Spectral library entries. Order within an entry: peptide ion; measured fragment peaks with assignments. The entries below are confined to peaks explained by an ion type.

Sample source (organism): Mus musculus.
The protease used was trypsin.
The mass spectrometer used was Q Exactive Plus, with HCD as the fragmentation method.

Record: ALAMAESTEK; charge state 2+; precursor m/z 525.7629
```text
(84.045 | 0.08) [imm(E-H2O)]
(84.082 | 0.07) [imm(K-NH3)]
(86.097 | 0.56) [imm(L/I)]
(102.055 | 0.08) [imm(E)]
(129.103 | 0.13) [y_1-H2O]
(130.087 | 0.05) [y_1-NH3]
(147.113 | 0.12) [y_1]
(157.134 | 1.00) [a_2]
(175.090 | 0.08) [internal AM-CO]
(185.129 | 0.63) [b_2]
(203.085 | 0.08) [internal AM]
(256.166 | 0.21) [b_3]
(258.144 | 0.12) [y_2-H2O]
(464.237 | 0.12) [y_4]
(517.252 | 0.15) [precursor-NH3(2+)]
(593.281 | 0.10) [y_5]
(664.316 | 0.36) [y_6]
(795.356 | 0.28) [y_7]
(866.393 | 0.59) [y_8]
```
ID confidence: near certain

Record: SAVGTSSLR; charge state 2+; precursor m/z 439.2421
```text
(72.082 | 1.00) [imm(V)]
(74.061 | 0.08) [imm(T)]
(86.097 | 0.36) [imm(L/I)]
(129.103 | 0.19) [internal VG-CO]
(131.082 | 0.47) [a_2]
(143.118 | 0.05) [internal AV-CO]
(157.098 | 0.04) [internal VG]
(159.077 | 0.50) [b_2]
(171.113 | 0.04) [internal AV]
(175.120 | 0.13) [y_1]
(183.113 | 0.07) [internal SL-H2O]
(201.124 | 0.06) [internal SL]
(258.146 | 0.09) [b_3]
(301.667 | 0.10) [y_6-H2O(2+)]
(351.201 | 0.19) [y_7-H2O(2+)]
(375.234 | 0.05) [y_3]
(462.268 | 0.13) [y_4]
(563.319 | 0.16) [y_5]
(602.327 | 0.13) [y_6-H2O]
(620.337 | 0.92) [y_6]
(701.395 | 0.05) [y_7-H2O]
(719.406 | 0.27) [y_7]
```
ID confidence: near certain

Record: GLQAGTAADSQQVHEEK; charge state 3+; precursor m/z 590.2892
```text
(129.103 | 0.24) [y_1-H2O]
(130.086 | 0.11) [y_1-NH3]
(143.118 | 1.00) [a_2]
(147.113 | 0.25) [y_1]
(171.113 | 0.40) [b_2]
(172.109 | 0.09) [internal QA-CO]
(200.103 | 0.09) [internal QA]
(212.103 | 0.22) [internal AGT-H2O]
(230.114 | 0.12) [internal AGT]
(258.145 | 0.13) [y_2-H2O]
(276.157 | 0.15) [y_2]
(299.171 | 0.31) [b_3]
(387.188 | 0.14) [y_3-H2O]
(405.198 | 0.14) [y_3]
(492.741 | 0.14) [y_8(2+)]
(542.258 | 0.40) [y_4]
(550.257 | 0.14) [y_9(2+)]
(585.775 | 0.19) [y_10(2+)]
(621.292 | 0.26) [y_11(2+)]
(641.325 | 0.13) [y_5]
(691.320 | 0.10) [y_13-H2O(2+)]
(700.326 | 0.18) [y_13(2+)]
(735.849 | 0.20) [y_14(2+)]
(769.383 | 0.13) [y_6]
(984.479 | 0.19) [y_8]
(1099.502 | 0.25) [y_9]
(1170.537 | 0.22) [y_10]
```
ID confidence: near certain

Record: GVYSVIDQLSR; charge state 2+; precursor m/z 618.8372
```text
(86.097 | 0.56) [imm(L/I)]
(101.072 | 0.06) [imm(Q)]
(129.103 | 0.33) [a_2]
(136.076 | 1.00) [imm(Y)]
(157.098 | 0.11) [b_2]
(173.129 | 0.07) [internal LS-CO]
(175.119 | 0.11) [y_1]
(201.124 | 0.11) [internal LS]
(223.108 | 0.06) [internal YS-CO]
(233.092 | 0.06) [internal YS-H2O]
(251.103 | 0.09) [internal YS]
(262.152 | 0.07) [y_2]
(320.162 | 0.05) [b_3]
(389.182 | 0.15) [b_4-H2O]
(503.297 | 0.13) [y_4]
(731.407 | 0.53) [y_6]
(830.476 | 0.20) [y_7]
(917.508 | 0.31) [y_8]
(1080.570 | 0.12) [y_9]
```
ID confidence: near certain

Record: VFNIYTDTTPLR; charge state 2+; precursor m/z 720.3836
```text
(120.081 | 0.41) [imm(F)]
(136.076 | 0.15) [imm(Y)]
(175.120 | 0.12) [y_1]
(200.140 | 0.26) [internal NI-CO]
(219.150 | 0.36) [a_2]
(228.135 | 0.10) [internal NI]
(247.145 | 0.28) [b_2]
(262.119 | 0.19) [internal FN]
(361.188 | 0.57) [b_3]
(368.230 | 0.06) [y_3-NH3]
(375.203 | 0.06) [internal FNI]
(385.256 | 0.11) [y_3]
(446.277 | 0.09) [a_4]
(474.272 | 0.05) [b_4]
(486.304 | 0.05) [y_4]
(587.354 | 0.20) [y_5]
(702.379 | 0.13) [y_6]
(803.427 | 0.41) [y_7]
(948.486 | 0.07) [y_8-H2O]
(966.491 | 1.00) [y_8]
(1079.577 | 0.20) [y_9]
(1193.620 | 0.26) [y_10]
```
ID confidence: near certain